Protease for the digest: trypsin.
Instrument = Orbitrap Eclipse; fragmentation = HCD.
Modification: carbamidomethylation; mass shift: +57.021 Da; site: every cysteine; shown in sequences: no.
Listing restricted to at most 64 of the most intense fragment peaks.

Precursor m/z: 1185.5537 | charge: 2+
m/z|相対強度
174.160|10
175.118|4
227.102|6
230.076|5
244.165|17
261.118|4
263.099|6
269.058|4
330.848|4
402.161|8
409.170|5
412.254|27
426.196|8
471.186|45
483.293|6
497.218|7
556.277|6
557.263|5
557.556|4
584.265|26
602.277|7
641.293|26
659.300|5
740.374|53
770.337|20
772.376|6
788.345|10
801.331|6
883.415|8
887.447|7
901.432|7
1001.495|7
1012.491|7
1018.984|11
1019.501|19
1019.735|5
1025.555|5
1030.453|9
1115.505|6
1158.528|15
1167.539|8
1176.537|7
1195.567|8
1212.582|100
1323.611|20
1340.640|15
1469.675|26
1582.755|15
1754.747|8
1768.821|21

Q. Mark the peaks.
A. 244.17 -> y2 +PK | 412.25 -> y4 +PA | 483.29 -> y5 +A | 740.37 -> y7 +PC | 887.45 -> y8 +F | 1001.50 -> y10 +GG | 1212.58 -> y12 +PN | 1340.64 -> y13 +Q | 1469.68 -> y14 +E | 1582.76 -> y15 +L | 1768.82 -> y17 +GE | 227.10 -> b2 +EP | 602.28 -> b5 +FDL | 659.30 -> b6 +G | 788.35 -> b7 +E | 901.43 -> b8 +L | 1030.45 -> b9 +E | 1158.53 -> b10 +Q | 1195.57 -> y12-NH3 | 1323.61 -> y13-NH3 | 471.19 -> b4-H2O | 584.27 -> b5-H2O | 641.29 -> b6-H2O | 770.34 -> b7-H2O | 883.42 -> b8-H2O | 1176.54 -> p-H2O(2+) | 497.22 -> int PCAPA

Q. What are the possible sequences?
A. EPFDLGELEQPNGGFPCAPAPK - 99%